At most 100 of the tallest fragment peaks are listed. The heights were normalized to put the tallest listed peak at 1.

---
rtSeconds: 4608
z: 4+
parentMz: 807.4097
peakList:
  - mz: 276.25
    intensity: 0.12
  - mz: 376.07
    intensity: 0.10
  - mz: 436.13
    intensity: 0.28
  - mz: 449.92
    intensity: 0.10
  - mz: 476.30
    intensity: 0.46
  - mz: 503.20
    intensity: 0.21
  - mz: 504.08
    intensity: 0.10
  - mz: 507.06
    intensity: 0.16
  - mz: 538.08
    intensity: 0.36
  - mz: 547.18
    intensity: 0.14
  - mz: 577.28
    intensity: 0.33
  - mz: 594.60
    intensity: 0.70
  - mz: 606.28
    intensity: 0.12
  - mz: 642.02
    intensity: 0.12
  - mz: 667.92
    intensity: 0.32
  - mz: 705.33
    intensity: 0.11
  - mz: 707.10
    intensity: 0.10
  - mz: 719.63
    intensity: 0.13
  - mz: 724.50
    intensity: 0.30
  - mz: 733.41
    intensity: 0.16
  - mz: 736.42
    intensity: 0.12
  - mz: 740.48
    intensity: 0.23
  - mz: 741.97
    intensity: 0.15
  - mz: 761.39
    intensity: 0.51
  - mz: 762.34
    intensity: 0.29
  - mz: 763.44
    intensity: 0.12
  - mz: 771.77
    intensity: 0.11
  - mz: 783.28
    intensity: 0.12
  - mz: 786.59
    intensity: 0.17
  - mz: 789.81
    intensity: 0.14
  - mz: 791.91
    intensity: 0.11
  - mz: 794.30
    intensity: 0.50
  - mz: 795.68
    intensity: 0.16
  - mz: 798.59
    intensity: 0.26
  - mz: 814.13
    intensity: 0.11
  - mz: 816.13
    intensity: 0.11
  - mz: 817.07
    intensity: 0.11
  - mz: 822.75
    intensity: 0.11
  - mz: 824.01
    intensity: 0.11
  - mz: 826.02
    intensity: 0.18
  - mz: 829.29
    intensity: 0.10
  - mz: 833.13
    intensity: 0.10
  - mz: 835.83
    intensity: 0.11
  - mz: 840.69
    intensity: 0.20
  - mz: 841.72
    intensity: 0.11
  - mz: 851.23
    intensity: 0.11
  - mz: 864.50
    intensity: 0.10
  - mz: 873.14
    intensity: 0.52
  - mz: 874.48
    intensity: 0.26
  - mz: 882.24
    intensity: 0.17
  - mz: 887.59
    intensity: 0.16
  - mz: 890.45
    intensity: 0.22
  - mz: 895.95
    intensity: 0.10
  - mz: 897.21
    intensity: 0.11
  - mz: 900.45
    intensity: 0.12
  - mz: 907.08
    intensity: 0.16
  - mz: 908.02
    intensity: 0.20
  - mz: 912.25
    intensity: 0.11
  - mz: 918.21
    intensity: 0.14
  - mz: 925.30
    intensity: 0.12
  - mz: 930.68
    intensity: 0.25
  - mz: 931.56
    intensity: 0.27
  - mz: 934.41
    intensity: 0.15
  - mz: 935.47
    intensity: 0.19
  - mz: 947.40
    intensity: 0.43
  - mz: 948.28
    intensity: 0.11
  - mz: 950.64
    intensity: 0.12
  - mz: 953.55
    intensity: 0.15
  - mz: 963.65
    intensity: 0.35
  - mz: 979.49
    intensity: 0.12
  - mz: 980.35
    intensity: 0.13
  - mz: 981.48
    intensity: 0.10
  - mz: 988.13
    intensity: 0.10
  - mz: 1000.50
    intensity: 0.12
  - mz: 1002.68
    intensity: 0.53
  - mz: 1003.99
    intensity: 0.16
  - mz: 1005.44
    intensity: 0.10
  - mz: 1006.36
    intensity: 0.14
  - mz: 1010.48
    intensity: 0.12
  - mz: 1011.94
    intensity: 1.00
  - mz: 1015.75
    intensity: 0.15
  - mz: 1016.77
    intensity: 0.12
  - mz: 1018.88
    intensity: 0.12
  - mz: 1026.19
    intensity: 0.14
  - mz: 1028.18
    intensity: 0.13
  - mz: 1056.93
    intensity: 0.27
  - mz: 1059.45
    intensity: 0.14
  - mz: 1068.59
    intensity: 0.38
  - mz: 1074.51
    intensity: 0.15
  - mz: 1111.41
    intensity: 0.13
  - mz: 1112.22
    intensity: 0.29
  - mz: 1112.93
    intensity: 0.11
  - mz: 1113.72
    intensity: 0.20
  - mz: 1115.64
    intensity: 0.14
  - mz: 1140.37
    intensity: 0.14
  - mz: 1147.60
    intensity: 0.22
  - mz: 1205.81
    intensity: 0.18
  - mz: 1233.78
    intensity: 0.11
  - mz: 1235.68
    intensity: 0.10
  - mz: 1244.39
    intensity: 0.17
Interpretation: [+229.1629]-TLSSSTQASIEIDSLYEGIDFYTSITR
Probability correct: 99%
Molecular formula: C139[13C]4H225N32[15N]O51
Calculated mass: 3225.6132 Da
Share of listed intensity explained: 30%
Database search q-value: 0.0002
Marked peaks: y2 (276.25), y4 (476.30), y5 (577.28), y6 (740.48), y7 (887.59), y8 (1002.68), y9 (1115.64), y14++ (833.13), y15++ (890.45), y16++ (947.40), y17++ (1011.94), b5 (705.33), b7 (934.41), b8 (1005.44), b10 (1205.81), b11++ (667.92), b16++ (963.65), b17++ (1028.18), b21++ (1244.39), b15-H2O++ (873.14)

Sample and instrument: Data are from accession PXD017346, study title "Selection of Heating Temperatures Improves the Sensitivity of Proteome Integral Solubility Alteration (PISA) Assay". The sample material stems from Homo sapiens. Sample conditions: material: cell line lysate. Digestion: trypsin. The fragmentation method was CID, and the measurements were made on Orbitrap Fusion. MS2 resolution: low (0.5 m/z tolerance).